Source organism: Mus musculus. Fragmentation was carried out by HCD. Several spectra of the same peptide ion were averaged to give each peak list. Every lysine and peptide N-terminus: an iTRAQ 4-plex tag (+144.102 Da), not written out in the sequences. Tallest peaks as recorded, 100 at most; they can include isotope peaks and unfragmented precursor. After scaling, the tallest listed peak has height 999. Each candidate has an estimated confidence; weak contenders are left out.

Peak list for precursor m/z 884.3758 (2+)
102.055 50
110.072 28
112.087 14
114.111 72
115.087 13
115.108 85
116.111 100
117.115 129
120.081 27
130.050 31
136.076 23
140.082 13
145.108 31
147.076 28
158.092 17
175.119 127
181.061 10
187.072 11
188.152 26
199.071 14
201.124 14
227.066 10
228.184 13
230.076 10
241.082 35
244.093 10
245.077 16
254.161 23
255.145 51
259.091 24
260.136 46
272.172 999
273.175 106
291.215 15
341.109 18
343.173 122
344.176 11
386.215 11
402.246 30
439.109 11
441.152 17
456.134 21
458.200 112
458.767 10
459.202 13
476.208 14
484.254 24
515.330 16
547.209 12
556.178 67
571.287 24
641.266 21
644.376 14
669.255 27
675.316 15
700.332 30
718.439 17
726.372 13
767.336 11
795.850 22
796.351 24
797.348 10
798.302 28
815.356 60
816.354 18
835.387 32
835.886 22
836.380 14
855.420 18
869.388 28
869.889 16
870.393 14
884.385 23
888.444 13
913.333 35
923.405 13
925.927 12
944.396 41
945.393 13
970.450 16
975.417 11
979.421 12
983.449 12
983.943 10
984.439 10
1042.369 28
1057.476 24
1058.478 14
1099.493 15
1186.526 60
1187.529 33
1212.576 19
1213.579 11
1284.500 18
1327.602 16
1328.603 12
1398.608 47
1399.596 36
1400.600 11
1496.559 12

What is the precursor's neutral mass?
A neutral mass of 1766.737 Da follows from (m/z − 1.00728) × 2.

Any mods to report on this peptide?
Yes, it bears phosphorylation on T2.

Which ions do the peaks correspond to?
ion	m/z
y1+ +R	175.119
y2+ +P	272.172
y4+ +PD	484.254
y6+ +LE	726.372
y7+ +E	855.420
y8+ +D	970.450
y9+ +E	1099.493
y10+ +L	1212.576
y11+ +D	1327.602
b1+ +D	260.136
b2+ +T[Phospho]	441.152
b3+ +D	556.178
b4+ +L	669.255
b5+ +E	798.302
b6+ +D	913.333
b7+ +E	1042.369
b9+ +LE	1284.500
y1-NH3+	158.092
y2-H2O+	254.161
y2-NH3+	255.145
b2-H3PO4+	343.173
b3-H3PO4+	458.200
b4-H3PO4+	571.287
b5-H3PO4+	700.332
b6-H3PO4+	815.356
b7-H3PO4+	944.396
b8-H3PO4+	1057.476
b9-H3PO4+	1186.526
b11-H3PO4+	1398.608
a4+	641.266
prec-H3PO4++	835.387
prec++	884.385
internal-ED-H2O	227.066
internal-ED	245.077
imm E	102.055
imm R-NH3	112.087
intact tag	145.108
tag reporter	114.111
tag reporter	115.108
tag reporter	116.111
tag reporter	117.115
y2+ M+1	273.175
b2-H3PO4+ M+1	344.176
b3-H3PO4+ M+1	459.202
b6-H3PO4+ M+1	816.354
prec-H3PO4++ M+1	835.886
prec-H3PO4++ M+2	836.380
b7-H3PO4+ M+1	945.393
b8-H3PO4+ M+1	1058.478
b9-H3PO4+ M+1	1187.529
y10+ M+1	1213.579
y11+ M+1	1328.603
b11-H3PO4+ M+1	1399.596
b11-H3PO4+ M+2	1400.600

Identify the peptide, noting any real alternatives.
DT[Phospho]DLEDELEPDPR (prob. 0.99)

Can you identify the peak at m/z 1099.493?
What appears at m/z 1099.493 is y9+, namely the last 9 residues (EDELEPDPR), charge 1+.